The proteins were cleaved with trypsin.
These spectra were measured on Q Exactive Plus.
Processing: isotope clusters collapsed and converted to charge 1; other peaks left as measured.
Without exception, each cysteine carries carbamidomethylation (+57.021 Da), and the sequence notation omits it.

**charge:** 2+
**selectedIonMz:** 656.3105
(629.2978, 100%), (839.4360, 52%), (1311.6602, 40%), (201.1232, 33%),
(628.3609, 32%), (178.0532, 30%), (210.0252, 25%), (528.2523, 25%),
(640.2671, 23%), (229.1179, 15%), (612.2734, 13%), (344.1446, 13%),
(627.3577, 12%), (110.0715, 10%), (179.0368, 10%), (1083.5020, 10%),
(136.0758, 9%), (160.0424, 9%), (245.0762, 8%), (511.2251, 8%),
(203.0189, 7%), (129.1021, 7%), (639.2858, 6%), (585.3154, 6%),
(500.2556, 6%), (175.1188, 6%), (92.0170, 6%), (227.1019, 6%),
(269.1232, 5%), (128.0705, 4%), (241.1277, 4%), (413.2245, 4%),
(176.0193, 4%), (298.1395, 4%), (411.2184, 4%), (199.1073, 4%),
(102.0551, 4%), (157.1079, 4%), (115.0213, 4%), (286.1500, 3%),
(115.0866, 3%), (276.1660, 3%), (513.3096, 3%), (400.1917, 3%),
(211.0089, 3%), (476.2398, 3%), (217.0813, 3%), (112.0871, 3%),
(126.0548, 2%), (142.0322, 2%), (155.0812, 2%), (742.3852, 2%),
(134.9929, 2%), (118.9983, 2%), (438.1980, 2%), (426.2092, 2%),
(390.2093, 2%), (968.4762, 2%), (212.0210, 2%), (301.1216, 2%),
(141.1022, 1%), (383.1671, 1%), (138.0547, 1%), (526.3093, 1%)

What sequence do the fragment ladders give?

The 2+ precursor ion, m/z 656.3105, has neutral mass 1310.606 Da.

The y ladder begins at 19.018 (water plus a proton) and is read from the C-terminus:
y1 175.1188: +156.1010 = R
y2 276.1660: +101.0472 = T
y3 413.2245: +137.0585 = H
y4 526.3093: +113.0848 = L/I
y5 627.3577: +101.0484 = T
y6 742.3852: +115.0275 = D
y7 839.4360: +97.0508 = P
y8 968.4762: +129.0402 = E
y9 1083.5020: +115.0258 = D
Intact peptide (MH+) less the final y ion: 228.11 = a gap (could be D + L/I, or E + V, or M + P, in either order)

Starting from a proton (1.007), the b series reads from the N-terminus:
b2 229.1179: +228.1106 = a gap (could be D + L/I, or E + V, or M + P, in either order)
b3 344.1446: +115.0267 = D

These singly charged ions give only part of the sequence: <228.1106>DEPDTLHTR. I and L are not distinguished.

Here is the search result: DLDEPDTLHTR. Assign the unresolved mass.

Gap 228.1106 -> DL (228.111)
Calculated mass 1310.610 Da; observed 1310.606 Da.

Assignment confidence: 0.99
Peaks accounted for: 102.06 [imm(E)] | 110.07 [imm(H)] | 112.09 [imm(R-NH3)] | 157.11 [y1-H2O] | 175.12 [y1] | 201.12 [a2] | 229.12 [b2] | 276.17 [y2] | 344.14 [b3] | 411.22 [y7-H2O++] | 413.22 [y3] | 526.31 [y4] | 627.36 [y5] | 742.39 [y6] | 839.44 [y7] | 968.48 [y8] | 1083.50 [y9]